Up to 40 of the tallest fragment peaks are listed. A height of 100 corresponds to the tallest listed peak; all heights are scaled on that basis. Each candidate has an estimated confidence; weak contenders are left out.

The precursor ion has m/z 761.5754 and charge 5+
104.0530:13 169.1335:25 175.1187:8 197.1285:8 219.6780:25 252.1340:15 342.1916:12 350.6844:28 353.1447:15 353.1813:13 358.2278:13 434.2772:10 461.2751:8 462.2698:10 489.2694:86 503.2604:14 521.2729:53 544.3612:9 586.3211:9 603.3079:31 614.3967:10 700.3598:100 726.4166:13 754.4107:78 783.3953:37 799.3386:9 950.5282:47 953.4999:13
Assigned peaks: 175.12 -> y1 +R; 603.31 -> y5; 700.36 -> y6 +P; 350.68 -> y6(2+); 358.23 -> b2 +[TMT6plex]-GA; 489.27 -> b3 +M; 586.32 -> b4 +P; 754.41 -> b6 +PA; 950.53 -> b8 +PV; 783.40 -> y7-H3PO4; 953.50 -> y9-H3PO4; 461.28 -> a3; 726.42 -> a6; 169.13 -> PV-CO internal; 197.13 -> PV internal; 252.13 -> PPG internal; 353.18 -> PPGT internal; 462.27 -> PPAPV internal; 521.27 -> PPGTPA internal; 104.05 -> immonium M
Hits:
1. [TMT6plex]-GAMPPAPVPPGTPAPPGPATM[Oxidation]MPDGTLGLT[Phospho]PPTTER at M+1 | probable
Modified residues: a TMT 6/10/11-plex tag on the N-terminus, oxidation on M21 and phosphorylation on T30 | Formula: C161[13C]4H266N40[15N]O53PS3 | Intensity explained: 85% | Stretches of unproven order: G1-A2, P5-A6, P7-V8, P9-T30, P32-E35

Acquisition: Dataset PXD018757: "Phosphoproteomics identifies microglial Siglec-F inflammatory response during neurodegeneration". The sample under study is from Mus musculus. Sample conditions: method: TMT labelled, phosphopeptide enrichment, LC-MS/MS. Proteins were proteolysed with trypsin. Ion dissociation was performed by HCD.